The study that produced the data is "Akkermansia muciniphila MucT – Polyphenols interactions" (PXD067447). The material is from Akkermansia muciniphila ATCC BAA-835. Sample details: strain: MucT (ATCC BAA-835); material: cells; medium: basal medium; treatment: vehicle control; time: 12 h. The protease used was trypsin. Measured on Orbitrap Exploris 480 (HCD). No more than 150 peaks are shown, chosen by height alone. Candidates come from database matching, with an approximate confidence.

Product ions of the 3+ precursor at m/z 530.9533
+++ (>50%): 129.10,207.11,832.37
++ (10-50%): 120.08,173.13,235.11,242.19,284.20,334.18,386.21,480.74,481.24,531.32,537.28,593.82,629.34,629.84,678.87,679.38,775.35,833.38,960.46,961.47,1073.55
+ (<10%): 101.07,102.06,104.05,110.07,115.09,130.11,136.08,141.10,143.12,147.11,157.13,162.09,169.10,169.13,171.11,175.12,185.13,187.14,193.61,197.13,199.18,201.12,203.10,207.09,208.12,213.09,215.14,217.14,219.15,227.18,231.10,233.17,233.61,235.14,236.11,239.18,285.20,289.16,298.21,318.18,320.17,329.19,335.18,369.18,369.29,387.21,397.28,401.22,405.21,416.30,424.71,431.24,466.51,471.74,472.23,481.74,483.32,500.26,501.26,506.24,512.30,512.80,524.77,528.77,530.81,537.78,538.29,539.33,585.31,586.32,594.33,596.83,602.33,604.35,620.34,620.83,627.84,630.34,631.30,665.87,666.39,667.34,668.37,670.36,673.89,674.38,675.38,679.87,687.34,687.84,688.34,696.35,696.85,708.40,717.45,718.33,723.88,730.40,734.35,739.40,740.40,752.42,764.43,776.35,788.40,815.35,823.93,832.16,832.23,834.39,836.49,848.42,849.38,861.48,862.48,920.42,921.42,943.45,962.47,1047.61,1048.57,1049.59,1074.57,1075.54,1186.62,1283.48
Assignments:
immonium M	104.05
immonium F	120.08
internal VA-CO	143.12
internal AL-CO	157.13
internal VA	171.11
y1	175.12
internal AL	185.13
y3^2	193.61
internal LL-CO	199.18
a2	207.11
a2 isotope	208.12
internal LL	227.18
b2	235.11
b2 isotope	236.11
internal LK	242.19
internal VAL	284.20
internal VAL isotope	285.20
internal ALL	298.21
b3	334.18
b3 isotope	335.18
y3-NH3	369.18
y3	386.21
internal VALL	397.28
b4	405.21
y9-H2O^2	471.74
y9-NH3^2	472.23
y9^2	480.74
y9^2 isotope	481.24
y9^2 2nd isotope	481.74
y4	500.26
y4 isotope	501.26
y10-NH3^2	528.77
y10^2	537.28
y10^2 isotope	537.78
y10^2 2nd isotope	538.29
y11-NH3^2	585.31
y11^2	593.82
y12^2	629.34
y12^2 isotope	629.84
y5	631.30
y13-NH3^2	670.36
y13^2	678.87
y13^2 isotope	679.38
y6	718.33
y7	775.35
y7 isotope	776.35
y8-NH3	815.35
y8	832.37
y8 isotope	833.38
y8 2nd isotope	834.39
y9-NH3	943.45
y9	960.46
y9 isotope	961.47
y9 2nd isotope	962.47
y10	1073.55
b11-NH3	1074.57
Possible sequences:
  SFVALLKGGSMNPNR - firm, 99%
Modified residues: none
Formula: C69H115N21O20S
Monoisotopic mass: 1589.8348 Da
Mass error: +2.1 ppm
Intensity explained: 70%
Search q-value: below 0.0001
From protein: Sulfatase (Amuc_1755, B2UML7)
Location: 438-452